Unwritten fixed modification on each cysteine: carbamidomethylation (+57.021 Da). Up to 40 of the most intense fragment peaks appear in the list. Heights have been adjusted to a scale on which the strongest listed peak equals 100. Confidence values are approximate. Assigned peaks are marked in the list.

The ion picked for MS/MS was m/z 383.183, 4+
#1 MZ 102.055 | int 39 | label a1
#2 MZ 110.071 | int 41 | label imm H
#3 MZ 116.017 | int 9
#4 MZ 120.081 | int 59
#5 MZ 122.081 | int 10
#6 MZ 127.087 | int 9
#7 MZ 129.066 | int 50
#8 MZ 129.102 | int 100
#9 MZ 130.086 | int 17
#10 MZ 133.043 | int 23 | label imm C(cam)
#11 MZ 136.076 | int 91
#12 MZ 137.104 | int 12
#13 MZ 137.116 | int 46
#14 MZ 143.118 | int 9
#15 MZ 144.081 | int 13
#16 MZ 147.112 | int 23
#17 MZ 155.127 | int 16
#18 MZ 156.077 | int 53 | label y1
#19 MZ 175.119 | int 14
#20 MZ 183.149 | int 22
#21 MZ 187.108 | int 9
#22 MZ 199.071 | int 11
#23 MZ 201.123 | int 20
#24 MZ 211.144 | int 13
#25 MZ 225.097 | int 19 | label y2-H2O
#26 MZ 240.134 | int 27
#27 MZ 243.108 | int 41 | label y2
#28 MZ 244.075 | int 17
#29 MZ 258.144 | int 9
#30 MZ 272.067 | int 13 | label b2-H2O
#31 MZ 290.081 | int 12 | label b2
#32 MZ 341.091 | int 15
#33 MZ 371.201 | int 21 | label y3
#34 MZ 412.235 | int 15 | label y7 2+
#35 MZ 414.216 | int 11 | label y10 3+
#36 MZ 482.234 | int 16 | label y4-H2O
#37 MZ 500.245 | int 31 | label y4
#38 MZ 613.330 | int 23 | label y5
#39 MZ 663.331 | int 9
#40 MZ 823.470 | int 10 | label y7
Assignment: ECCEKPLLEKSH
Match confidence: very strong
Elemental formula: C63H104N18O22S2
Theoretical neutral mass: 1528.7014 Da
Backbone bonds with an ion: 7 of 11
Organism: Homo sapiens
Order not shown by the fragments: E1-C2, C3-K5, P6-L7

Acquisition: Taxonomy: Homo sapiens. Experimental condition: material: breast tumour tissue (FFPE) spiked with super-SILAC mix. Fragmented by HCD.